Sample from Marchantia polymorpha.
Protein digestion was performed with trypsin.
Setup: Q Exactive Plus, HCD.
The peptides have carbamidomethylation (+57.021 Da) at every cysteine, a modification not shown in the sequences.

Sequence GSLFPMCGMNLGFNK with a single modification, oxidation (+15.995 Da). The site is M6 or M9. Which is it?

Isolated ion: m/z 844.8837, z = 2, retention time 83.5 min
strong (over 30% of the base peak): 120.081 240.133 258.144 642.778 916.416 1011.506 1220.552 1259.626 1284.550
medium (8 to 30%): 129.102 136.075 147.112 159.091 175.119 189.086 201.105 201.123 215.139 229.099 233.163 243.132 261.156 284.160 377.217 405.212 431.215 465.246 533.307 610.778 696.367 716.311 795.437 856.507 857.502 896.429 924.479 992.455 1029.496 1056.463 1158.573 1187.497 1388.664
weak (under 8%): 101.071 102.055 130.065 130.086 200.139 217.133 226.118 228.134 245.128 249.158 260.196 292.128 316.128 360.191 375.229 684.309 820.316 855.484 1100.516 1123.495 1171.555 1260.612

y8 at 896.429 and y9 at 1056.463: consistent with M9, not with M6. So it is M9: GSLFPMCGM(+15.99)NLGFNK.

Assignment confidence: 0.99
Peak identities: y1 = 147.112, y2 = 261.156, y4 = 465.246, y8 = 896.429, y9 = 1056.463, y10 = 1187.497, y11 = 1284.550, y11^2 = 642.778, y12^2 = 716.311, b3 = 258.144, b4 = 405.212, y1-H2O = 129.102, y1-NH3 = 130.086, y9-CH4SO = 992.455, y10-CH4SO = 1123.495, y11-CH4SO = 1220.552, y11-CH4SO^2 = 610.778, y12-CH4SO^2 = 684.309, b3-H2O = 240.133, a4 = 377.217, internal NL-CO = 200.139, internal PM-CO = 201.105, internal SL = 201.123, internal FP-CO = 217.133, internal NL = 228.134, internal PM = 229.099, internal FP = 245.128, imm(F) = 120.081